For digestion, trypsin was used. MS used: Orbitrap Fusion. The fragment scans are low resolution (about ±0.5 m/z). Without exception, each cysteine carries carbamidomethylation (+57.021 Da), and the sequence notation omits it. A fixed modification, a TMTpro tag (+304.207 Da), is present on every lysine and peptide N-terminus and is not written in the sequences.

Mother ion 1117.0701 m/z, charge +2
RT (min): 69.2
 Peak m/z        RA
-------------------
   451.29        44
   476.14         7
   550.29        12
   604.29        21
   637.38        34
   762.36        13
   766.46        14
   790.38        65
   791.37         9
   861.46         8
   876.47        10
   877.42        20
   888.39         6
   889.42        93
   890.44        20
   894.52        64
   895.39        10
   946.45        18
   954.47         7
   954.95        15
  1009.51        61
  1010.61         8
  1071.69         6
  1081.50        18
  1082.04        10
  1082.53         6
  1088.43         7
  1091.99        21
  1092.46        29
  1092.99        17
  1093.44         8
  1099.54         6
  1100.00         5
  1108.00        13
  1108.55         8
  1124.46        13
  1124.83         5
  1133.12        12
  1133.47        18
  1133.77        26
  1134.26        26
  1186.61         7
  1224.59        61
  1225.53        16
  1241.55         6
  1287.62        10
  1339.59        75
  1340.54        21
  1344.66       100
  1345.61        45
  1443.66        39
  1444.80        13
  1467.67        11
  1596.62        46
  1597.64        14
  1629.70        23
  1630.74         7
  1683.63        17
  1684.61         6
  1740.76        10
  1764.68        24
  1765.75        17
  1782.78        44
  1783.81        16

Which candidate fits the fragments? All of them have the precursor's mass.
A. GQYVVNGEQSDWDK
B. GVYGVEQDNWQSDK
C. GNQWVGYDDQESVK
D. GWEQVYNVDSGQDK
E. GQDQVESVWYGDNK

Candidate C: GNQWVGYDDQESVK. b and y ions matched: 5 for A, 3 for B, 22 for C, 2 for D and 2 for E.

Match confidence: 0.99
Ions assigned: 451.29 = y1, 550.29 = y2, 637.38 = y3, 766.46 = y4, 894.52 = y5, 1009.51 = y6, 1124.46 = y7, 1287.62 = y8, 1344.66 = y9, 1443.66 = y10, 1629.70 = y11, 476.14 = b2, 604.29 = b3, 790.38 = b4, 889.42 = b5, 946.45 = b6, 1224.59 = b8, 1339.59 = b9, 1467.67 = b10, 1596.62 = b11, 1683.63 = b12, 1782.78 = b13, 876.47 = y5-H2O, 877.42 = y5-NH3, 1740.76 = y12-NH3, 1092.46 = b7-NH3, 1764.68 = b13-H2O, 762.36 = a4, 861.46 = a5, 1081.50 = a7, 1108.00 = prec-H2O++, 791.37 = b4 isotope, 890.44 = b5 isotope, 895.39 = y5 isotope, 1010.61 = y6 isotope, 1225.53 = b8 isotope, 1340.54 = b9 isotope, 1345.61 = y9 isotope, 1444.80 = y10 isotope, 1597.64 = b11 isotope, 1630.74 = y11 isotope, 1684.61 = b12 isotope, 1783.81 = b13 isotope